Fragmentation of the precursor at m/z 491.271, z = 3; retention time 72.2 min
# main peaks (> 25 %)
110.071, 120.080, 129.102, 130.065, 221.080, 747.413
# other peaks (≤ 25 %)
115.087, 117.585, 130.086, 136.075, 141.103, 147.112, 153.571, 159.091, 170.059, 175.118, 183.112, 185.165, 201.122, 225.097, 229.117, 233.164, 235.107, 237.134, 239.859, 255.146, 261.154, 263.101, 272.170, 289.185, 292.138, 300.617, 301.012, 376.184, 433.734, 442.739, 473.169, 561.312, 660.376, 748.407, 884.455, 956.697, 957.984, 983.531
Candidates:
1. LDFLVHSVAFAPR (near certain)
Chemical formula: C70H106N18O17
Intensity explained: 54%
Cleavages seen: 9 of 12
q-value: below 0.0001
Organism: Nitrospira moscoviensis
Residues the ladder does not order: L1-D2, A9-A11
Explained peaks:
110.07: immonium H
120.08: immonium F
175.12: y1
201.12: a2
225.10: internal HS
229.12: b2
235.11: internal DF-CO
237.13: internal VH
255.15: y2-NH3
263.10: internal DF
272.17: y2
376.18: b3
433.73: y8-H2O²⁺
442.74: y8²⁺
561.31: y5
660.38: y6
747.41: y7
884.46: y8
983.53: y9

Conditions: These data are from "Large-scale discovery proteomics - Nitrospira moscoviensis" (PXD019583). Organism: Nitrospira moscoviensis. Proteolytic enzyme: trypsin. Data were collected on Q Exactive.